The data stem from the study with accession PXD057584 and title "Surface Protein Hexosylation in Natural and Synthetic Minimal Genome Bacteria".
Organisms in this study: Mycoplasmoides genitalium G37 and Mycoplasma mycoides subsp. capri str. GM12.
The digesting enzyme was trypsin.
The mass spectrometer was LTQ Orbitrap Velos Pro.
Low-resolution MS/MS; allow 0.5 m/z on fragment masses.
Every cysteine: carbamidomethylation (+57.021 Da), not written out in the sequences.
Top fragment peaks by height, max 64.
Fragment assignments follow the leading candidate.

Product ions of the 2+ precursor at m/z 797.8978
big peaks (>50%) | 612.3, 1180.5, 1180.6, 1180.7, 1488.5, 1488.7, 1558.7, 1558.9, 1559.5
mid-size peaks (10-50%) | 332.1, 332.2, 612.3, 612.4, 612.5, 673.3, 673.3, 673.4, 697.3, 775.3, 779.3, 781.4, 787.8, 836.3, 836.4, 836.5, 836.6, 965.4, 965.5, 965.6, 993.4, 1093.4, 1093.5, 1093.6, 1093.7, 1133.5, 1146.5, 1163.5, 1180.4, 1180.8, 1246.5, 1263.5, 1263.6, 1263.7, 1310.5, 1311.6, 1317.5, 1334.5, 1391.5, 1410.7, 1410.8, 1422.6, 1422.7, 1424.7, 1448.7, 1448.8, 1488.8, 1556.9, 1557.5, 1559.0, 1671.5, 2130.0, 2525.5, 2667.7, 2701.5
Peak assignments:
- 332.2: y3 +ANK
- 673.3: y6 +NNI
- 836.4: y7 +Y
- 965.5: y8 +E
- 1093.6: y9 +Q
- 1180.6: y10 +S
- 1311.6: y11 +M
- 1424.7: y12 +L
- 1263.6: b11
- 1334.5: b12 +A
- 1448.8: b13 +N
- 1163.5: y10-NH3
- 612.3: b6-H2O
- 1133.5: b10-NH3
- 1246.5: b11-NH3
- 1317.5: b12-NH3
Top hit: IGLMSQEYNNIANK
Posterior probability: 0.99
Close rivals: nothing close
Mods: none
Calculated mass: 1593.7821 Da
Share of listed intensity explained: 25%
Protein match: Phosphonates import ATP-binding protein PhnC (phnC, Q6MUF4)
Observed mass: 1593.781 Da
Order not fixed by the main ion series: I1-G2, N9-I11